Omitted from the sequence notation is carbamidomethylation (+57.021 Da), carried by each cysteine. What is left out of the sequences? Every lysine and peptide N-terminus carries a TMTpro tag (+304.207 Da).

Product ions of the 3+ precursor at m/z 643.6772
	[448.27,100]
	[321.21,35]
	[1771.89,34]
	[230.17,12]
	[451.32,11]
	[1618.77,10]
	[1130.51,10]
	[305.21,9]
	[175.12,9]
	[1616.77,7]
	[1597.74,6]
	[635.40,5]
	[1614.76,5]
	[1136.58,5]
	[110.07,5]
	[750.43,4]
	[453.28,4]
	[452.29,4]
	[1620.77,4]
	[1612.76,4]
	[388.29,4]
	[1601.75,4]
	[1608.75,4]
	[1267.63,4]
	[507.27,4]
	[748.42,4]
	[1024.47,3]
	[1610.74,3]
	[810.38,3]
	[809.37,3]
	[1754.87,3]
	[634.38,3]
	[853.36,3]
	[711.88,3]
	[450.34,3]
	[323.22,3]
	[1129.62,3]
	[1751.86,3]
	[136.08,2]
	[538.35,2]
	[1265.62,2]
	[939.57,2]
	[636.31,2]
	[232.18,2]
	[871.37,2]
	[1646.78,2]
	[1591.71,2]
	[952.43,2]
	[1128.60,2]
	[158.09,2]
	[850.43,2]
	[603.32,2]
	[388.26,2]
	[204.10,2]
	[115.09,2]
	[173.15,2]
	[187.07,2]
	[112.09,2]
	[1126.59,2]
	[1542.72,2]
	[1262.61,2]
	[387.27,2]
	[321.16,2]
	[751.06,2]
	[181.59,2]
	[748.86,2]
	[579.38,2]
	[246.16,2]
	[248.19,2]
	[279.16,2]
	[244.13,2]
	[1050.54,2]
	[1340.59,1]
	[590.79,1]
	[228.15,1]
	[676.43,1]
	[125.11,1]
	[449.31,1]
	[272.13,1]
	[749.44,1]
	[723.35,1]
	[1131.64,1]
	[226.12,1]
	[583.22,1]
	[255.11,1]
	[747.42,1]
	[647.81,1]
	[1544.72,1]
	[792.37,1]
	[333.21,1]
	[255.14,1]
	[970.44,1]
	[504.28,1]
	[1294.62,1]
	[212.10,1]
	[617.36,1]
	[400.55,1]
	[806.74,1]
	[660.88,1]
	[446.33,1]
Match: SDESSVDRNPSK
How sure: good
Molecular formula: C67[13C]14H135N19[15N]4O30 | Mass error: +0.1 ppm | Intensity explained: 13% | Cleavages seen: 9 of 11 | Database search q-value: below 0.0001 | Measured neutral mass: 1928.010 Da
Peak assignments:
451.32  y1
305.21  tag ion
635.40  y3
453.28  y5 2+
507.27  b2
1024.47  b7
810.38  b5
711.88  y10 2+
538.35  y2
636.31  b3
112.09  imm R-NH3
590.79  b8 2+
749.44  y4
723.35  b4
647.81  b9 2+
792.37  b5-H2O
1294.62  b9

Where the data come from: The sample was taken from Mus musculus. Sample details: material: chondrocytes; extract: total protein (unenriched); fraction: 05. The proteins had been digested by trypsin. The mass spectrometer was Orbitrap Fusion Lumos.